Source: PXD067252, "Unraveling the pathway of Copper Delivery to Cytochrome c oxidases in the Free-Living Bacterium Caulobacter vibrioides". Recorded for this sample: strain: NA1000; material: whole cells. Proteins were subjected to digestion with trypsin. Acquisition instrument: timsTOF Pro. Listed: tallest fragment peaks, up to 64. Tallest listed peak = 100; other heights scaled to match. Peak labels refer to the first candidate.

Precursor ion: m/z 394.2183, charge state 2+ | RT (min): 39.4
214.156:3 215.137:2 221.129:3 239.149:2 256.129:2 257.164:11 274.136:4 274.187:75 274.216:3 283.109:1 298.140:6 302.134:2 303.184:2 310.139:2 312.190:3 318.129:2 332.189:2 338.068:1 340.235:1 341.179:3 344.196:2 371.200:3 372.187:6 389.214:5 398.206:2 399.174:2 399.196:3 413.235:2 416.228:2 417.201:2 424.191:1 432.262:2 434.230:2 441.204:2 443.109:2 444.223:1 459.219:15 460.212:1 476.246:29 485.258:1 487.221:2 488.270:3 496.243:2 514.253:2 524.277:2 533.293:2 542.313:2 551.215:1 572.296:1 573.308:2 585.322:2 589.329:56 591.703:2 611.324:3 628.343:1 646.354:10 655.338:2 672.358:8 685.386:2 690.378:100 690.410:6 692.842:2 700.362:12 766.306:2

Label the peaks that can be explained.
{"y(2)+": 274.187, "y(3)+": 389.214, "y(4)+": 476.246, "y(5)+": 589.329, "y(6)+": 690.378, "b(3)+": 312.190, "b(5)+": 514.253, "y(2)-NH3+": 257.164, "y(3)-H2O+": 371.200, "y(3)-NH3+": 372.187, "y(4)-NH3+": 459.219, "b(5)-H2O+": 496.243, "TI internal": 215.137, "SDV internal": 302.134, "TISD internal": 417.201}

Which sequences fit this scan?
PTISDVR (prob. 99%)

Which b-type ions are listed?
b3 and b5.

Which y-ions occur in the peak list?
y2, y3, y4, y5 and y6.

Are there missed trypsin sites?
The peptide contains none.